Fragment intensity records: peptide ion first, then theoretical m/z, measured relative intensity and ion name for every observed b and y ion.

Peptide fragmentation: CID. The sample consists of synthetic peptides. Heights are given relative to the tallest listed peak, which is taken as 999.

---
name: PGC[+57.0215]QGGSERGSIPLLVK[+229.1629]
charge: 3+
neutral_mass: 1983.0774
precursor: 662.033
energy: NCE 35
mzs: [315.112, 376.276, 399.786, 443.171, 456.328, 465.198, 475.344, 493.709, 499.844, 500.192, 528.355, 537.225, 557.214, 588.428, 593.767, 606.406, 642.294, 644.246, 670.927, 698.836, 701.512, 714.443, 742.954, 755.378, 771.464, 773.288, 798.565, 804.912, 835.494, 911.649, 915.509, 929.389, 944.020, 1055.703, 1073.443, 1186.527]
intensities: [54, 606, 767, 107, 36, 54, 910, 71, 71, 36, 232, 214, 89, 696, 642, 178, 392, 268, 54, 535, 214, 107, 89, 678, 428, 143, 999, 161, 214, 36, 410, 54, 196, 18, 54, 518]
label: ["b3", "y1", "y5^2", "b4", "y6^2", "b9^2", "y2", "b10^2", "y7^2", "b5", "y8^2", "b11^2", "b6", "y3", "b12^2", "y9^2", "b13^2", "b7", "y10^2", "b14^2", "y4", "y11^2", "y12^2", "b15^2", "y13^2", "b8", "y5", "b16^2", "y14^2", "y6", "y15^2", "b9", "y16^2", "y8", "b11", "b12"]

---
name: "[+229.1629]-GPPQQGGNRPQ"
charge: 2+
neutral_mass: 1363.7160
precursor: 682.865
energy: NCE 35
mzs: [244.129, 286.151, 287.192, 384.244, 400.230, 442.720, 481.297, 491.247, 514.273, 539.773, 561.304, 571.295, 609.356, 628.316, 737.414, 756.375, 794.436, 851.457, 884.433, 965.500, 981.486, 1078.539, 1121.601]
intensities: [100, 30, 180, 60, 30, 30, 20, 70, 40, 619, 999, 50, 360, 230, 150, 110, 70, 40, 10, 100, 110, 270, 40]
label: ["y2", "y5^2", "b1", "b2", "y3", "y8^2", "b3", "y9^2", "y4", "y10^2", "b9^2", "y5", "b4", "y6", "b5", "y7", "b6", "b7", "y8", "b8", "y9", "y10", "b9"]

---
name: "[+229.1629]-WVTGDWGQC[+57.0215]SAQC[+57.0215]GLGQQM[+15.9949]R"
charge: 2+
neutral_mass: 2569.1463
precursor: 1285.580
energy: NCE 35
mzs: [416.250, 515.318, 616.366, 788.414, 965.429, 974.493, 1159.573, 1477.673, 1596.668, 1605.732, 1765.762, 1782.747, 1935.868, 1992.889]
intensities: [125, 62, 62, 999, 62, 125, 125, 62, 62, 125, 62, 375, 62, 62]
label: ["b1", "b2", "b3", "b5", "y8", "b6", "b8", "b11", "y14", "b12", "b13", "y15", "b15", "b16"]

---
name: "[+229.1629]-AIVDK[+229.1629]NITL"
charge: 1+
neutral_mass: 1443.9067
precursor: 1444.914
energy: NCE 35
mzs: [513.360, 628.387, 817.534, 932.561, 985.645, 1031.630, 1099.688, 1144.714, 1212.772, 1313.819]
intensities: [30, 340, 719, 160, 280, 150, 949, 180, 999, 500]
label: ["b3", "b4", "y5", "y6", "b5", "y7", "b6", "y8", "b7", "b8"]

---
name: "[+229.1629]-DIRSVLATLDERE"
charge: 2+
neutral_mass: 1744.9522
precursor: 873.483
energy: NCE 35
mzs: [304.162, 345.197, 433.204, 543.329, 548.231, 599.871, 614.382, 644.846, 657.385, 661.315, 701.414, 721.906, 762.363, 799.957, 800.483, 833.400, 913.567, 946.484, 984.604, 1045.552, 1085.652, 1132.584, 1198.736, 1313.763, 1401.770, 1442.805]
intensities: [50, 30, 270, 10, 40, 10, 20, 30, 60, 20, 999, 40, 30, 230, 120, 50, 20, 20, 10, 20, 20, 40, 20, 330, 30, 20]
label: ["y2", "b1", "y3", "b8^2", "y4", "b9^2", "b3", "y11^2", "b10^2", "y5", "b4", "b11^2", "y6", "b12^2", "b5", "y7", "b6", "y8", "b7", "y9", "b8", "y10", "b9", "b10", "y12", "b11"]

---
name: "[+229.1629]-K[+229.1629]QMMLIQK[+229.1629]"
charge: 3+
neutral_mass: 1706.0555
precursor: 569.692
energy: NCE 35
mzs: [188.642, 252.671, 294.218, 358.247, 376.276, 423.767, 489.287, 504.334, 545.829, 560.825, 587.428, 602.372, 617.418, 666.401, 715.487, 730.502, 846.527, 861.543, 977.568, 992.583, 1090.652, 1120.642, 1203.736]
intensities: [24, 12, 48, 214, 333, 440, 868, 452, 987, 48, 48, 500, 392, 285, 36, 999, 24, 131, 36, 48, 48, 36, 36]
label: ["y1^2", "y2^2", "b1^2", "b2^2", "y1", "b3^2", "b4^2", "y2", "b5^2", "y7^2", "b1", "b6^2", "y3", "b7^2", "b2", "y4", "b3", "y5", "b4", "y6", "b5", "y7", "b6"]

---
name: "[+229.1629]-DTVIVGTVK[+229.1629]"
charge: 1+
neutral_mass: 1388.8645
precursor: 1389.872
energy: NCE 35
mzs: [446.245, 475.344, 545.313, 576.392, 633.413, 658.397, 732.482, 757.466, 814.487, 845.566, 915.535, 944.634, 1014.603, 1045.682]
intensities: [100, 90, 330, 90, 519, 589, 410, 639, 260, 310, 370, 100, 250, 999]
label: ["b2", "y2", "b3", "y3", "y4", "b4", "y5", "b5", "b6", "y6", "b7", "y7", "b8", "y8"]

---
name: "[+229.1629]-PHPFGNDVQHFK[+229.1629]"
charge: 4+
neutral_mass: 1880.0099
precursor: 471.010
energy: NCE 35
mzs: [232.645, 281.171, 330.705, 354.705, 372.871, 376.276, 383.216, 394.734, 440.237, 444.269, 453.565, 464.282, 497.751, 501.782, 502.588, 518.939, 523.344, 547.285, 558.804, 561.335, 587.314, 611.314, 660.403, 660.849, 679.844, 709.375, 788.462]
intensities: [30, 20, 350, 70, 50, 290, 30, 30, 50, 470, 260, 939, 619, 20, 100, 20, 380, 150, 50, 10, 999, 280, 20, 500, 40, 140, 20]
label: ["b2^2", "b3^2", "y3^2", "b4^2", "y7^3", "y1", "b5^2", "y4^2", "b6^2", "y5^2", "b10^3", "b2", "b7^2", "y6^2", "b11^3", "y11^3", "y2", "b8^2", "y7^2", "b3", "y8^2", "b9^2", "y3", "y9^2", "b10^2", "y10^2", "y4"]

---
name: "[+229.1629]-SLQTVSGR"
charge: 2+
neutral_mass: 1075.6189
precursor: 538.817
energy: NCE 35
mzs: [175.119, 209.624, 232.140, 260.148, 317.202, 319.172, 324.177, 380.719, 418.241, 430.286, 519.289, 558.345, 647.347, 659.393, 758.461, 760.431, 845.493, 902.514]
intensities: [450, 40, 110, 40, 370, 140, 10, 80, 330, 410, 729, 529, 270, 869, 999, 519, 440, 579]
label: ["y1", "y4^2", "y2", "y5^2", "b1", "y3", "y6^2", "y7^2", "y4", "b2", "y5", "b3", "y6", "b4", "b5", "y7", "b6", "b7"]

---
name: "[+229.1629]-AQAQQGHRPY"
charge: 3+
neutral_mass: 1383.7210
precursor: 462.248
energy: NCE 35
mzs: [182.081, 279.134, 286.651, 301.207, 379.191, 429.266, 435.235, 443.220, 475.754, 478.738, 500.303, 542.768, 553.804, 572.294, 602.331, 628.362, 629.315, 756.420, 757.374, 813.442]
intensities: [42, 416, 222, 125, 153, 902, 555, 28, 83, 55, 638, 28, 943, 361, 42, 486, 999, 97, 416, 97]
label: ["y1", "y2", "y4^2", "b1", "y6^2", "b2", "y3", "y7^2", "b7^2", "y8^2", "b3", "y9^2", "b8^2", "y4", "b9^2", "b4", "y5", "b5", "y6", "b6"]

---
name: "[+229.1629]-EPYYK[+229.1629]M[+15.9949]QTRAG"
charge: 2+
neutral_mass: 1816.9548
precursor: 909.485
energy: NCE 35
mzs: [303.178, 359.213, 404.225, 456.266, 518.792, 532.284, 570.329, 600.324, 619.329, 679.319, 707.876, 730.382, 758.400, 782.392, 836.450, 871.969, 1036.577, 1139.650, 1199.640, 1286.686, 1414.744, 1459.756]
intensities: [13, 302, 26, 13, 26, 39, 26, 53, 66, 79, 26, 999, 39, 79, 289, 66, 39, 66, 53, 13, 13, 315]
label: ["y3", "b1", "y4", "b2", "y7^2", "y5", "b5^2", "y8^2", "b3", "y6", "b7^2", "y10^2", "b8^2", "b4", "b9^2", "b10^2", "y7", "b5", "y8", "b6", "b7", "y10"]

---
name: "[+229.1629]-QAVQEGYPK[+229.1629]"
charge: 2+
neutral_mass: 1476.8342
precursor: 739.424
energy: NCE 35
mzs: [358.229, 376.276, 429.266, 473.328, 528.334, 636.392, 656.393, 693.413, 785.435, 822.456, 842.457, 950.514, 1005.520, 1049.583, 1102.573, 1120.620]
intensities: [260, 110, 340, 999, 330, 70, 250, 460, 380, 190, 250, 240, 589, 170, 20, 250]
label: ["b1", "y1", "b2", "y2", "b3", "y3", "b4", "y4", "b5", "y5", "b6", "y6", "b7", "y7", "b8", "y8"]